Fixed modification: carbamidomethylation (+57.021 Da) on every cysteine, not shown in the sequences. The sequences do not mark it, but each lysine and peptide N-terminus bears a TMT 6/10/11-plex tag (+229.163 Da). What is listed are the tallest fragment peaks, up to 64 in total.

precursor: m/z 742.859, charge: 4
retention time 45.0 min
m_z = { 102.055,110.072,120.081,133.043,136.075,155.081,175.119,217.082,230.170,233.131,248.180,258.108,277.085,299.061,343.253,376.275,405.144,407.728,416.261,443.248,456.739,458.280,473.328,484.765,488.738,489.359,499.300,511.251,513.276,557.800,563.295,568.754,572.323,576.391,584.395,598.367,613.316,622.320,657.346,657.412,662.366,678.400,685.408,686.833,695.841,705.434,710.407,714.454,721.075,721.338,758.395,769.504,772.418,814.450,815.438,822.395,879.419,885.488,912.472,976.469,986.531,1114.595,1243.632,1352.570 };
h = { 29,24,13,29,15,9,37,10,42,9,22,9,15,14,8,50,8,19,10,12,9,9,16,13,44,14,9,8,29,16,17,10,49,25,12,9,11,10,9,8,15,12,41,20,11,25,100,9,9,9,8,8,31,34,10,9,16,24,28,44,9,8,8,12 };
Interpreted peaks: 102.055 [immonium E] | 133.043 [immonium C(cam)] | 175.119 [y1] | 230.170 [whole tag] | 258.108 [internal-GAE] | 343.253 [b1] | 405.144 [internal-GAEM[Oxidation]] | 416.261 [y3] | 443.248 [internal-IITD] | 456.739 [y8-64^2] | 458.280 [b2] | 488.738 [y8^2] | 499.300 [y4-64] | 563.295 [y4] | 568.754 [y9^2] | 572.323 [b3] | 598.367 [y5-64] | 657.412 [a4] | 662.366 [y5] | 685.408 [b4] | 758.395 [y6-64] | 814.450 [b5] | 822.395 [y6] | 879.419 [y7] | 885.488 [b6] | 912.472 [y8-64] | 976.469 [y8] | 986.531 [b7] | 1114.595 [b9] | 1243.632 [b10] | 1352.570 [y11]
Call: LDNIEATGAEM[Oxidation]IITDCPGCVM[Oxidation]QIR, probability 99%
Modified residues: oxidation on M11 and oxidation on M21 | Bonds covered: 18 of 23 | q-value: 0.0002 | Neutral mass: 2967.407 Da | Stretches of unproven order: G8-A9, M11-I13, T14-D15, Q22-I23

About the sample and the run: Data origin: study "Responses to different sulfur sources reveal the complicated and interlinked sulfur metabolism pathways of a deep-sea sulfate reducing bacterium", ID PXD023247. Organism of origin: Oceanidesulfovibrio marinus. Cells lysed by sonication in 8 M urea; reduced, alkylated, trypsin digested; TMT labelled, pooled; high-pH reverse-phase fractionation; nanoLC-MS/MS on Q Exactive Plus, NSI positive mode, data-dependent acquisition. Sample details: run type: fraction series; strain: CS1; material: cells. The peptides come from proteins digested with trypsin. Spectra were recorded on Q Exactive Plus using HCD fragmentation.